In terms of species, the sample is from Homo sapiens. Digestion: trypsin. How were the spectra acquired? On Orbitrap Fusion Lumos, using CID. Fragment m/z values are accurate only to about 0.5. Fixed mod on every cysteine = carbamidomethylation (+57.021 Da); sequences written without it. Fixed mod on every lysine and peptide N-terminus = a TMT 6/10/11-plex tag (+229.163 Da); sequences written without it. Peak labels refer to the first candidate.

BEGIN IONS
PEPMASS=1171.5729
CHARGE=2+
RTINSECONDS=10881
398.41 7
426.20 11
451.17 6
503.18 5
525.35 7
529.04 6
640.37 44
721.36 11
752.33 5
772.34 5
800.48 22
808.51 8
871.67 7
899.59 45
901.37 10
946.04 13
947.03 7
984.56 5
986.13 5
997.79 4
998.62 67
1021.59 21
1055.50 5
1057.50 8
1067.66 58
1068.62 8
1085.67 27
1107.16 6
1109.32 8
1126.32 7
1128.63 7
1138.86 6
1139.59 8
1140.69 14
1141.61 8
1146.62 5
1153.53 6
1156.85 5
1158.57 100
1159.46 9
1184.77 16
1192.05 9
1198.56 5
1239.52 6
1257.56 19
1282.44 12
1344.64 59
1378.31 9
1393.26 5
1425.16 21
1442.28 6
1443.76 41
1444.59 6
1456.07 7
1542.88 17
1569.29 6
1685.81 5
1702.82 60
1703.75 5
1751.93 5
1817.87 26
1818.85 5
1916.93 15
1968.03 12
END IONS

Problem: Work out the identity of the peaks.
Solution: y7 at 901.37 | y9 at 1158.57 | y10 at 1257.56 | y11 at 1344.64 | y12 at 1443.76 | y13 at 1542.88 | y14 at 1702.82 | y15 at 1817.87 | y16 at 1916.93 | b2 at 426.20 | b3 at 525.35 | b4 at 640.37 | b5 at 800.48 | b6 at 899.59 | b7 at 998.62 | b8 at 1085.67 | b9 at 1184.77 | b13 at 1751.93 | b15 at 1968.03 | y14-NH3 at 1685.81 | b8-H2O at 1067.66 | a2 at 398.41 | a6 at 871.67 | y9 M+1 at 1159.46 | y12 M+1 at 1444.59 | y14 M+1 at 1703.75 | y15 M+1 at 1818.85

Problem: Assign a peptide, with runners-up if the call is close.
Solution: PVVDCVVSVPCFYTDAER
Assignment confidence: firm, 99%

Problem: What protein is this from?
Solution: Heat shock 70 kDa protein 4 (HSPA4, P34932), residues 136 to 153.

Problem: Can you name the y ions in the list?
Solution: y7, y9, y10, y11, y12, y13, y14, y15 and y16.

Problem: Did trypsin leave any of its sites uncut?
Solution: No, none.

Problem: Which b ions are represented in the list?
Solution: b2, b3, b4, b5, b6, b7, b8, b9, b13 and b15.